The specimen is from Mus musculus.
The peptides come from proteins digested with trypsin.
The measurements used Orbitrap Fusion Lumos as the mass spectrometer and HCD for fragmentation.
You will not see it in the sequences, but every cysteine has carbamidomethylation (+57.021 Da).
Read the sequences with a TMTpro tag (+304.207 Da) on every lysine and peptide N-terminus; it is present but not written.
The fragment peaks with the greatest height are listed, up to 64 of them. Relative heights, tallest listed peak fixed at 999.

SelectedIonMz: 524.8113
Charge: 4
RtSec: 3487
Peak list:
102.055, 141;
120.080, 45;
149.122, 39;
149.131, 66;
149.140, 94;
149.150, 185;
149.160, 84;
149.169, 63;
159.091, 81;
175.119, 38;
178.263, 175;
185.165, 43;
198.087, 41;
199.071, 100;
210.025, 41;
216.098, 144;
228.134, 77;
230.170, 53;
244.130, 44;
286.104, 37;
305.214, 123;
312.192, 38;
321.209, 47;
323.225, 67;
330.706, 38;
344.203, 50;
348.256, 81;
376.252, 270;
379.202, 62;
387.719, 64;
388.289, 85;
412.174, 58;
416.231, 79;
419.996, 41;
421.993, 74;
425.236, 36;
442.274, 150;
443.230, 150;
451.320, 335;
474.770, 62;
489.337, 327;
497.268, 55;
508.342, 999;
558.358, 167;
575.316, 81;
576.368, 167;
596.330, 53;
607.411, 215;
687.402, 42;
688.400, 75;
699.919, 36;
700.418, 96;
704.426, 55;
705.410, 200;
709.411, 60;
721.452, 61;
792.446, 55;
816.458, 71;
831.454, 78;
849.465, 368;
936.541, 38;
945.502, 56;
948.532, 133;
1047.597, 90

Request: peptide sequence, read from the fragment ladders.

The precursor ion at m/z 524.8113 carries charge 4+, so its neutral mass is 2095.216 Da.

With water plus a proton (19.018) as the starting point, the y ladder from the C-terminus reads:
y1 451.320: +432.302 = K(+304.21)
y2 508.342: +57.022 = G
y3 607.411: +99.069 = V
y4 721.452: +114.041 = N
y6 936.541: +215.089 = perhaps N + T, or Q + S (order unknown)
Difference between MH+ and the last y ion: 1159.68 = unidentified residues

The b series is read from the N-terminus and starts from a proton (1.007):
b1 376.252: +375.245 = A with the terminal +304.21
b2 489.337: +113.085 = L/I
b3 576.368: +87.031 = S
b4 705.410: +129.042 = E
b5 792.446: +87.036 = S
b6 849.465: +57.019 = G
b7 948.532: +99.067 = V
b8 1047.597: +99.065 = V

Across the two ladders, b 1047.597 to the complement of y 936.541: 113.09 = L/I

Result: ALSESGVVL<215.089>NVGK, incomplete where a mass is shown. Read L as L or I.

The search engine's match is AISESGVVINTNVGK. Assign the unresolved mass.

215.089 Da is NT, whose residues add up to 215.091.
The whole peptide comes to 2095.213 Da, against 2095.216 measured.

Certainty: confident
Identified fragments: y1+ = 451.32; y2+ = 508.34; y3+ = 607.41; y4+ = 721.45; y6+ = 936.54; b1+ = 376.25; b2+ = 489.34; b3+ = 576.37; b4+ = 705.41; b5+ = 792.45; b6+ = 849.47; b7+ = 948.53; b8+ = 1047.60; y4-NH3+ = 704.43; b3-H2O+ = 558.36; b4-H2O+ = 687.40; b6-H2O+ = 831.45; a1+ = 348.26; int(NT-H2O) = 198.09; int(NT) = 216.10; int(IN) = 228.13; int(SGV) = 244.13; imm. E = 102.06; whole tag = 305.21